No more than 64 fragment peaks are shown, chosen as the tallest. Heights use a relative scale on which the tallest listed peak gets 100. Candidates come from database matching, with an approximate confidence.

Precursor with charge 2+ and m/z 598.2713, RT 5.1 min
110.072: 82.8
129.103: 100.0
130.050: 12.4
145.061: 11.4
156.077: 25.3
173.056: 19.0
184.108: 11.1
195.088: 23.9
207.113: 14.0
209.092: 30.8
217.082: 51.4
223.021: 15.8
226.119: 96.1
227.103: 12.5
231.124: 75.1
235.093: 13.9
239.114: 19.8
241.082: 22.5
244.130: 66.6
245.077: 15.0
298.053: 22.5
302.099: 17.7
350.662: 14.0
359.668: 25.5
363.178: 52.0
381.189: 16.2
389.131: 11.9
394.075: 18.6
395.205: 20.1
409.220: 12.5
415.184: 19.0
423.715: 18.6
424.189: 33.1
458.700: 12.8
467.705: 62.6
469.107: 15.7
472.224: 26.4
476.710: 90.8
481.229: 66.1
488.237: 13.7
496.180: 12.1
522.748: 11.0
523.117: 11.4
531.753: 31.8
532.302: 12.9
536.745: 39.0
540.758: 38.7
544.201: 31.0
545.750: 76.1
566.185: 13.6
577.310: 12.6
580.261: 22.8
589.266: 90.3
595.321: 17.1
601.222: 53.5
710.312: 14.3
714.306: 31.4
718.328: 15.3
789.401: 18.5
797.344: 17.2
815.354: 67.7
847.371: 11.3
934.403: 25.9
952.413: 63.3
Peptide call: DKHTLGHGDES
Reliability: 99%
Also possible: nothing close
Elemental formula: C48H74N16O20
Mass error: +1.3 ppm
Backbone bonds with an ion: 10 of 10
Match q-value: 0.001
Species: Mus musculus
Peak labels:
110.072: 82.8 = immonium H
129.103: 100.0 = ?
130.050: 12.4 = ?
145.061: 11.4 = internal GD-CO
156.077: 25.3 = ?
173.056: 19.0 = internal GD
184.108: 11.1 = ?
195.088: 23.9 = internal GH
207.113: 14.0 = ?
209.092: 30.8 = ?
217.082: 51.4 = y2-H2O
223.021: 15.8 = ?
226.119: 96.1 = b2-H2O
227.103: 12.5 = b2-NH3
231.124: 75.1 = ?
235.093: 13.9 = y2
239.114: 19.8 = internal HT
241.082: 22.5 = ?
244.130: 66.6 = b2
245.077: 15.0 = internal DE
298.053: 22.5 = ?
302.099: 17.7 = internal GDE
350.662: 14.0 = ?
359.668: 25.5 = ?
363.178: 52.0 = b3-H2O
381.189: 16.2 = b3
389.131: 11.9 = y4-H2O
394.075: 18.6 = ?
395.205: 20.1 = b7++
409.220: 12.5 = internal HTLG
415.184: 19.0 = ?
423.715: 18.6 = b8++
424.189: 33.1 = ?
458.700: 12.8 = ?
467.705: 62.6 = y9-H2O++
469.107: 15.7 = ?
472.224: 26.4 = b9-H2O++
476.710: 90.8 = y9++
481.229: 66.1 = b9++
488.237: 13.7 = ?
496.180: 12.1 = ?
522.748: 11.0 = ?
523.117: 11.4 = ?
531.753: 31.8 = y10-H2O++
532.302: 12.9 = ?
536.745: 39.0 = b10-H2O++
540.758: 38.7 = y10++
544.201: 31.0 = y5
545.750: 76.1 = b10++
566.185: 13.6 = ?
577.310: 12.6 = b5-H2O
580.261: 22.8 = ?
589.266: 90.3 = p-H2O++
595.321: 17.1 = b5
601.222: 53.5 = y6
710.312: 14.3 = ?
714.306: 31.4 = y7
718.328: 15.3 = ?
789.401: 18.5 = b7
797.344: 17.2 = y8-H2O
815.354: 67.7 = y8
847.371: 11.3 = ?
934.403: 25.9 = y9-H2O
952.413: 63.3 = y9

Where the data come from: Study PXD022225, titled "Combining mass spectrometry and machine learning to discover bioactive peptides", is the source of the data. Source organism: Mus musculus. Recorded for this sample: material: liver; strain: C57BL/KS; genotype: Lepr db/+; health: lean control; time: age 15 weeks. Protease treatment was omitted before the peptides were measured. The method of fragmentation was HCD.